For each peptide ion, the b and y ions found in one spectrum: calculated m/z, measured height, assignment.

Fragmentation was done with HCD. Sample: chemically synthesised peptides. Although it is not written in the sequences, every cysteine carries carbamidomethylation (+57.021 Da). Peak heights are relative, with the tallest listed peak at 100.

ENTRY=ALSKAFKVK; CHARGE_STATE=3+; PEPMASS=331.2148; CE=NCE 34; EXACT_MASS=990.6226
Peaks
(147.113, 53) [y1]  (185.128, 7) [b2]  (246.181, 33) [y2]  (360.742, 10) [y6^2]  (374.276, 26) [y3]  (400.255, 6) [b4]  (404.258, 15) [y7^2]  (460.800, 3) [y8^2]  (521.345, 34) [y4]  (592.382, 100) [y5]
(720.477, 9) [y6]  (807.509, 16) [y7]
END

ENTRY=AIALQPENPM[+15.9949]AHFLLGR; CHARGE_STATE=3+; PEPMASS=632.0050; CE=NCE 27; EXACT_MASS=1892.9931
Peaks
(185.128, 22) [b2]  (232.140, 3) [y2]  (256.166, 34) [b3]  (345.224, 2) [y3]  (369.250, 9) [b4]  (458.309, 2) [y4]  (497.308, 5) [b5]  (529.284, 9) [y9^2]  (586.306, 10) [y10^2]  (605.377, 3) [y5]
(650.827, 3) [y11^2]  (699.353, 100) [y12^2]  (742.436, 3) [y6]  (763.383, 5) [y13^2]  (813.473, 2) [y7]  (819.925, 3) [y14^2]  (855.443, 6) [y15^2]  (1057.561, 6) [y9]  (1171.604, 1) [y10]  (1397.699, 2) [y12]
END

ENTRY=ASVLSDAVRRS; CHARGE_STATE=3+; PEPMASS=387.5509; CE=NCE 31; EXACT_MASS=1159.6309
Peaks
(106.050, 5) [y1]  (159.076, 10) [b2]  (258.145, 1) [b3]  (262.151, 1) [y2]  (294.682, 32) [y5^2]  (352.196, 9) [y6^2]  (371.229, 31) [b4]  (395.712, 32) [y7^2]  (452.254, 100) [y8^2]  (501.788, 71) [y9^2]
(528.301, 1) [b10^2]  (545.304, 50) [y10^2]  (588.358, 1) [y5]  (790.417, 2) [y7]
END

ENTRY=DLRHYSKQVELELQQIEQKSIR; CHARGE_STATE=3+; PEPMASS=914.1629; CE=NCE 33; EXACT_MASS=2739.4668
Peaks
(175.119, 81) [y1]  (229.118, 38) [b2]  (288.203, 12) [y2]  (375.235, 44) [y3]  (385.219, 25) [b3]  (450.738, 19) [b7^2]  (501.291, 12) [y8^2]  (503.330, 25) [y4]  (514.767, 62) [b8^2]  (522.278, 19) [b4]
(564.301, 38) [b9^2]  (565.320, 12) [y9^2]  (621.862, 12) [y10^2]  (628.823, 75) [b10^2]  (631.389, 50) [y5]  (685.365, 81) [b11^2]  (742.925, 19) [y12^2]  (749.886, 81) [b12^2]  (760.431, 100) [y6]  (772.374, 31) [b6]
(806.428, 56) [b13^2]  (856.981, 25) [y14^2]  (870.457, 44) [b14^2]  (873.515, 75) [y7]  (900.469, 31) [b7]  (921.010, 12) [y15^2]  (934.487, 44) [b15^2]  (991.029, 25) [b16^2]  (1001.574, 88) [y8]  (1028.527, 25) [b8]
(1127.596, 12) [b9]  (1129.632, 75) [y9]  (1178.635, 12) [y19^2]  (1242.716, 50) [y10]  (1256.638, 12) [b10]  (1371.759, 12) [y11]
END

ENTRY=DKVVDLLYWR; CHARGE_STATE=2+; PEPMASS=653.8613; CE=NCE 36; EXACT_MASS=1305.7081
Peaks
(175.119, 15) [y1]  (244.129, 39) [b2]  (343.198, 37) [b3]  (361.198, 8) [y2]  (442.266, 6) [b4]  (524.262, 14) [y3]  (557.293, 2) [b5]  (596.348, 2) [y9^2]  (637.346, 15) [y4]  (750.430, 66) [y5]
(865.457, 58) [y6]  (946.524, 2) [b8]  (964.525, 100) [y7]  (1063.594, 60) [y8]
END

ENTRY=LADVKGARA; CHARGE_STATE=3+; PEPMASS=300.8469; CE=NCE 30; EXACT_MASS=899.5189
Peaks
(185.128, 6) [b2]  (246.156, 2) [y2]  (251.658, 19) [y5^2]  (301.193, 16) [y6^2]  (317.193, 4) [y3]  (358.706, 13) [y7^2]  (374.215, 100) [y4]  (394.225, 8) [y8^2]  (502.310, 57) [y5]  (584.340, 1) [b6]
(601.378, 11) [y6]  (716.405, 3) [y7]
END

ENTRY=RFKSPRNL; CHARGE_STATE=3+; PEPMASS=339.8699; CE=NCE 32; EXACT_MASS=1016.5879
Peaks
(132.102, 27) [y1]  (216.640, 4) [b3^2]  (250.153, 15) [y4^2]  (260.156, 28) [b4^2]  (304.177, 45) [b2]  (386.732, 6) [b6^2]  (402.246, 32) [y3]  (432.272, 45) [b3]  (443.754, 12) [b7^2]  (499.299, 100) [y4]
(586.331, 30) [y5]
END

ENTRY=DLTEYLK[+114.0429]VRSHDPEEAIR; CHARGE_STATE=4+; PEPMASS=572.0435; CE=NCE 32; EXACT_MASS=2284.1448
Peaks
(175.119, 11) [y1]  (229.118, 25) [b2]  (288.203, 2) [y2]  (330.166, 4) [b3]  (357.693, 31) [y6^2]  (359.240, 10) [y3]  (488.283, 18) [y4]  (517.606, 4) [y12^3]  (538.785, 2) [b8^2]  (555.301, 15) [y13^3]
(605.302, 9) [y10^2]  (609.655, 32) [y14^3]  (617.325, 9) [y5]  (652.669, 11) [y15^3]  (654.836, 28) [y11^2]  (686.352, 40) [y16^3]  (714.378, 100) [y6]  (775.905, 47) [y12^2]  (829.405, 8) [y7]  (832.447, 41) [y13^2]
(913.979, 57) [y14^2]  (978.500, 6) [y15^2]  (1053.496, 2) [y9]
END

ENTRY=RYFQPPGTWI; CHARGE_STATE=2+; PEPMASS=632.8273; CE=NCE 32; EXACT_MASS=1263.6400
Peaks
(132.102, 16) [y1]  (318.181, 20) [y2]  (320.172, 3) [b2]  (346.679, 4) [b5^2]  (395.206, 1) [b6^2]  (467.240, 13) [b3]  (474.240, 3) [b8^2]  (573.303, 9) [y5]  (595.299, 100) [b4]  (670.356, 56) [y6]
(692.352, 9) [b5]  (846.426, 15) [b7]  (947.473, 52) [b8]  (1133.553, 10) [b9]
END

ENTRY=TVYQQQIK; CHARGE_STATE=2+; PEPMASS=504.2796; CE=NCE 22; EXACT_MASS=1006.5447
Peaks
(147.113, 5) [y1]  (201.123, 44) [b2]  (260.197, 2) [y2]  (364.187, 3) [b3]  (388.255, 2) [y3]  (404.222, 39) [y6^2]  (453.756, 3) [y7^2]  (492.245, 1) [b4]  (516.314, 7) [y4]  (644.373, 10) [y5]
(748.362, 1) [b6]  (807.436, 100) [y6]  (861.446, 2) [b7]
END

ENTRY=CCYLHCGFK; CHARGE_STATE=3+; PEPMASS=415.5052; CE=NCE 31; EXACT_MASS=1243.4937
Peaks
(147.113, 46) [y1]  (256.120, 3) [y4^2]  (294.181, 16) [y2]  (321.069, 36) [b2]  (324.650, 82) [y5^2]  (351.203, 29) [y3]  (367.641, 8) [b5^2]  (381.192, 52) [y6^2]  (447.656, 6) [b6^2]  (462.723, 33) [y7^2]
(476.167, 7) [b7^2]  (484.132, 41) [b3]  (511.233, 100) [y4]  (542.739, 24) [y8^2]  (549.701, 2) [b8^2]  (597.216, 7) [b4]  (648.292, 91) [y5]  (734.275, 8) [b5]  (761.376, 42) [y6]  (894.306, 2) [b6]
(924.440, 7) [y7]  (951.327, 4) [b7]
END

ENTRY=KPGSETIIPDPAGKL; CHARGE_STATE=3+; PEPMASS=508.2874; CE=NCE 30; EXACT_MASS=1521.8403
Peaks
(132.102, 4) [y1]  (226.155, 1) [b2]  (243.158, 12) [y5^2]  (260.197, 3) [y2]  (300.653, 1) [b6^2]  (317.218, 6) [y3]  (349.198, 52) [y7^2]  (357.195, 1) [b7^2]  (388.255, 4) [y4]  (405.740, 4) [y8^2]
(485.308, 82) [y5]  (499.251, 2) [b5]  (600.299, 26) [b6]  (696.380, 3) [b14^2]  (697.388, 76) [y7]  (713.383, 100) [b7]  (810.472, 4) [y8]  (826.467, 30) [b8]  (1038.547, 1) [b10]
END